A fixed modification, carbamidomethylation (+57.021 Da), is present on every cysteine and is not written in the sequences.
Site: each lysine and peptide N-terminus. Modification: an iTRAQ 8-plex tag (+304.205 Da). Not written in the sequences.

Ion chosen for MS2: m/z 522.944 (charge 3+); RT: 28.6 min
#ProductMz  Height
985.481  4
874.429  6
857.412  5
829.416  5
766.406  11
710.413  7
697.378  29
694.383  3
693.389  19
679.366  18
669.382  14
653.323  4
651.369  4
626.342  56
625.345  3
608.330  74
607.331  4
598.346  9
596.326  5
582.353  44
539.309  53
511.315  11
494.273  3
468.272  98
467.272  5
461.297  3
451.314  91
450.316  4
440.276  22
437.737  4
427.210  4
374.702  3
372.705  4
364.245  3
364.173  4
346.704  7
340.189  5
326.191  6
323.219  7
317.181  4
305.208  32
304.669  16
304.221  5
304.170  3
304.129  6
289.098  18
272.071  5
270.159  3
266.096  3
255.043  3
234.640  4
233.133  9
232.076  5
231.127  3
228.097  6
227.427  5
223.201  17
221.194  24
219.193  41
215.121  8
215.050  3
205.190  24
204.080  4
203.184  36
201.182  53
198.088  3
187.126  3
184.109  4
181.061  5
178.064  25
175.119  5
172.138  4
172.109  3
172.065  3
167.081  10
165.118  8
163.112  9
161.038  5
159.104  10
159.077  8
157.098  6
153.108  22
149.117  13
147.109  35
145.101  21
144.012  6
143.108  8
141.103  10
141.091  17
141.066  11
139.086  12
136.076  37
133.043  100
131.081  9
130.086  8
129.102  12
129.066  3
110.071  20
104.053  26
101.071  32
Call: YASACQMK
Match confidence: very high, 99%
Runners-up: none close
Chemical formula: C53[13C]14H111N17[15N]2O19S2
Theoretical neutral mass: 1565.8155 Da
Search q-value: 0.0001
Order not shown by the fragments: none
Annotation: 451.314 is y1 | 582.353 is y2 | 710.413 is y3 | 468.272 is b1 | 539.309 is b2 | 626.342 is b3 | 697.378 is b4 | 857.412 is b5 | 693.389 is y3-17 | 427.210 is y4-17(2+) | 608.330 is b3-18 | 679.366 is b4-18 | 440.276 is a1 | 511.315 is a2 | 598.346 is a3 | 669.382 is a4 | 829.416 is a5 | 131.081 is AS-28 internal | 141.066 is AS-18 internal | 159.077 is AS internal | 204.080 is AC-28 internal | 232.076 is AC internal | 101.071 is Q immonium | 104.053 is M immonium | 133.043 is C(cam) immonium | 136.076 is Y immonium | 305.208 is intact tag

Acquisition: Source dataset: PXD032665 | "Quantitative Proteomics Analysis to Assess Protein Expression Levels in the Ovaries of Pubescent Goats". The origin of the sample is Capra hircus. Peptides were produced with trypsin as the protease. Recorded on Q Exactive HF.